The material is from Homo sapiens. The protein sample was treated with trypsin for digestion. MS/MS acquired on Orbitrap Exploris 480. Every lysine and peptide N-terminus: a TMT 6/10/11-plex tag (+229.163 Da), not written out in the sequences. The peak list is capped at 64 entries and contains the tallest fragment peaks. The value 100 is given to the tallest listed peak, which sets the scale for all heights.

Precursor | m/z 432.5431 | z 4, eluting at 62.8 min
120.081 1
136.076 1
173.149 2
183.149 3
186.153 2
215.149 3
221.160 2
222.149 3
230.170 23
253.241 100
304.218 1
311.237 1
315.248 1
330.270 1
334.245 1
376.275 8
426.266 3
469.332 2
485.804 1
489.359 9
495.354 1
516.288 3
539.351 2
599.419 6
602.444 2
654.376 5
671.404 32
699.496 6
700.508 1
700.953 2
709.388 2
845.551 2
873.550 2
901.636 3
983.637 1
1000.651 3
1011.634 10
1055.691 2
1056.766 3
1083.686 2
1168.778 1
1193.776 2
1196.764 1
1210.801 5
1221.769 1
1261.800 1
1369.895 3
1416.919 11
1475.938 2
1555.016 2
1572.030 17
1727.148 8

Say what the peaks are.
222.149,b2++
230.170,whole tag
376.275,y1+
426.266,b2-NH3+
489.359,y2+
539.351,b3-NH3+
602.444,y3+
654.376,b4-NH3+
671.404,b4+
699.496,y4+
1011.634,b5-NH3+
1221.769,b7-NH3+
1727.148,prec+

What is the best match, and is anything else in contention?
GRIDKPILK
Match probability: 99%
Alternatives: none in contention

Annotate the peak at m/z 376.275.
Assignment for m/z 376.275: y1+, i.e. the last residue (K), charge 1+.